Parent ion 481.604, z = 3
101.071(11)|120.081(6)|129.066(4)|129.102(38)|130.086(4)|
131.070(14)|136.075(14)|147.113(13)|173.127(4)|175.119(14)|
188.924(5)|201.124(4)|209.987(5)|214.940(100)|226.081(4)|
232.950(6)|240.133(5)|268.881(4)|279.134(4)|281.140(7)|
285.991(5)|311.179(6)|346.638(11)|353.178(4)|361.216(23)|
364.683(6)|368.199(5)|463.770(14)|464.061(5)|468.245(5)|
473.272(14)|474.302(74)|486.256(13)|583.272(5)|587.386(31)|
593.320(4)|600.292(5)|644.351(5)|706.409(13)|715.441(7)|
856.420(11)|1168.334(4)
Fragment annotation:
175.12  y1 +R
361.22  y3 +SV
474.30  y4 +I
587.39  y5 +I
715.44  y6 +Q
486.26  b4
600.29  b5 +N
364.68  b6^2 +Q
856.42  b7 +Q
240.13  b2-H2O
468.25  b4-H2O
583.27  b5-NH3
101.07  immonium Q
ID: KEDLNQQIISVR
Reliability: 0.99
Not ruled out: nothing close
Elemental formula: C61H107N19O21
Share of listed intensity explained: 39%
Source protein: Inner kinetochore subunit AME1 (AME1, P38313)
Location: 213-224
Species: Saccharomyces cerevisiae
Measured neutral mass: 1441.790 Da
Order taken from the database: K1-L4, S10-V11

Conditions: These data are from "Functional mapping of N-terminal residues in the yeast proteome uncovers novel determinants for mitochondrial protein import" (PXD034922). Origin (species): Saccharomyces cerevisiae. The protein sample was treated with trypsin for digestion. Spectra were acquired by HCD fragmentation; the instrument was Q Exactive.